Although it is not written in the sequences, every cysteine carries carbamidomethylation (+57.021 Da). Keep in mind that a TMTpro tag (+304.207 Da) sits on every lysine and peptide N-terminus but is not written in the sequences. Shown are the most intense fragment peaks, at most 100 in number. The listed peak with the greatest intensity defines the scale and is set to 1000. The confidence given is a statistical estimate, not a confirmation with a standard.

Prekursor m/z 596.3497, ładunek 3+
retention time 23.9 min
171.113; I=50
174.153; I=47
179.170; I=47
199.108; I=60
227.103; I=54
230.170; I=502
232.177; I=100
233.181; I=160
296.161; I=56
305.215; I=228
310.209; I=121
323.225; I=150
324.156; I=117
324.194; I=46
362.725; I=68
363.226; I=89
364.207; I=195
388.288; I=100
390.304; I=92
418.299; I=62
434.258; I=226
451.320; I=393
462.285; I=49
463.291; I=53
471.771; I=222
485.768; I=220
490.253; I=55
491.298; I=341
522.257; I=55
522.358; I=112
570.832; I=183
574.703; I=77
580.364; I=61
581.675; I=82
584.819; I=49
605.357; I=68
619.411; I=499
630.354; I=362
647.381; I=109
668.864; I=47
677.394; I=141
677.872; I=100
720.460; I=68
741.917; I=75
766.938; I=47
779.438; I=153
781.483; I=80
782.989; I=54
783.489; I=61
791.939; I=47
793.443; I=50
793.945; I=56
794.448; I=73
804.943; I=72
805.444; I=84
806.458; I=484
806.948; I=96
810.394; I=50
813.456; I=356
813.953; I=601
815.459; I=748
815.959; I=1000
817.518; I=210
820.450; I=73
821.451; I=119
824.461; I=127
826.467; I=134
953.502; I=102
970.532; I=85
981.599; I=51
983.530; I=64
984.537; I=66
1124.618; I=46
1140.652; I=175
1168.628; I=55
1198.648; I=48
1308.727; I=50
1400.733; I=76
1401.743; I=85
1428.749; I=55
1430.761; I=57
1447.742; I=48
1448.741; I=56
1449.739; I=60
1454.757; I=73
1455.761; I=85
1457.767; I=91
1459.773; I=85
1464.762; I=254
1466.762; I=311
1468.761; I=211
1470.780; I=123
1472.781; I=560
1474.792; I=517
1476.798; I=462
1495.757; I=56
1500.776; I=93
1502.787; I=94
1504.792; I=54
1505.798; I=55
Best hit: EGRPPEPTPAK
P(correct): 99%
Formula: C67[13C]14H133N17[15N]4O23 | Calculated mass: 1786.0234 Da | Protein's organism: Homo sapiens
Peaks accounted for:
| m/z | ion |
|---|---|
| 619.41 | y3 |
| 451.32 | y1 |
| 630.35 | b3-NH3 |
| 305.22 | tag ion |
| 434.26 | b1 |
| 485.77 | b6^2+ |
| 817.52 | y5 |
| 364.21 | b4-NH3^2+ |
| 570.83 | y8^2+ |
| 1140.65 | y8 |
| 677.39 | y10^2+ |
| 824.46 | b5-NH3 |
| 310.21 | y3^2+ |
| 324.16 | internal-PPE |
| 522.36 | y2 |
| 647.38 | b3 |
| 953.50 | b6-NH3 |
| 970.53 | b6 |
| 720.46 | y4 |
| 296.16 | internal-PTP |
| 522.26 | internal-PPEPT |
| 1168.63 | b8 |
| 584.82 | b8^2+ |
| 668.86 | b10^2+ |
| 324.19 | b3^2+ |

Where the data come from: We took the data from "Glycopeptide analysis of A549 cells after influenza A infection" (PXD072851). The sample: organism: Homo sapiens; influenza A virus; strain: A549; material: cells; fraction: F13. The sample was digested using trypsin. How were the ions fragmented? By HCD.